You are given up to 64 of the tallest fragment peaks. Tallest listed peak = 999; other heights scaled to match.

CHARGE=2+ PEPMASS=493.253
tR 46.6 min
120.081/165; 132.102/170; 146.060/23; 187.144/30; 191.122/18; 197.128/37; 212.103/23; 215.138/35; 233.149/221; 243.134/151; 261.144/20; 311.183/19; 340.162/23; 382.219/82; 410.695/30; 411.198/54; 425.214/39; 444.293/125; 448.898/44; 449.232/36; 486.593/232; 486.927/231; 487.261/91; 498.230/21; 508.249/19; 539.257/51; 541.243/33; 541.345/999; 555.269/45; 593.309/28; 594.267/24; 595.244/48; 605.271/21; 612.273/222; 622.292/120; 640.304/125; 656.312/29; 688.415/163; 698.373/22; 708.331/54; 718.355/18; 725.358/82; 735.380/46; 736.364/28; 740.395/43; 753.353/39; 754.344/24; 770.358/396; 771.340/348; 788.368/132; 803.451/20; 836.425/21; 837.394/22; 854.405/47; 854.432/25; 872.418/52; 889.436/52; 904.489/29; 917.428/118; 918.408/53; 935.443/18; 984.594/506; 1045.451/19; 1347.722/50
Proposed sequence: NPNSQALEL - 90%
Modifications: none; Chemical formula: C41H68N12O16; Matched intensity: 14%; Bond coverage: 4 of 8; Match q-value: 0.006; Species: Homo sapiens
What each peak is:
ion	m/z
y1	132.102
b2	212.103
y2-H2O	243.134
y2	261.144
b6-H2O	594.267
b6-NH3	595.244
b6	612.273
b7-NH3	708.331
b7	725.358
b8	854.405
y8-NH3	854.432

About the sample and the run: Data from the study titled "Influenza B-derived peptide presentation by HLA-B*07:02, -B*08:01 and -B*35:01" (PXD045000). Derived from Homo sapiens. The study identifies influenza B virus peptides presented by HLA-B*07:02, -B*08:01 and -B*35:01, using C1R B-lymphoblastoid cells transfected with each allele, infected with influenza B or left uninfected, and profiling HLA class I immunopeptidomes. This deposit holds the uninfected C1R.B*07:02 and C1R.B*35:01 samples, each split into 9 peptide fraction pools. Cryomilled cell lysis, HLA-I immunoaffinity purification with W6/32, acid elution, RP-HPLC fractionation pooled into 9 pools, iRT peptides spiked; DDA LC-MS/MS on Q Exactive Plus. Recorded for this sample: strain: C1R.B*07:02; material: B-lymphoblastoid cells; genotype: transfected with HLA-B*07:02; treatment: uninfected; extract: HLA class I peptides immunopurified with W6/32 antibody; fraction: pool 5. There was no protease digestion in this experiment.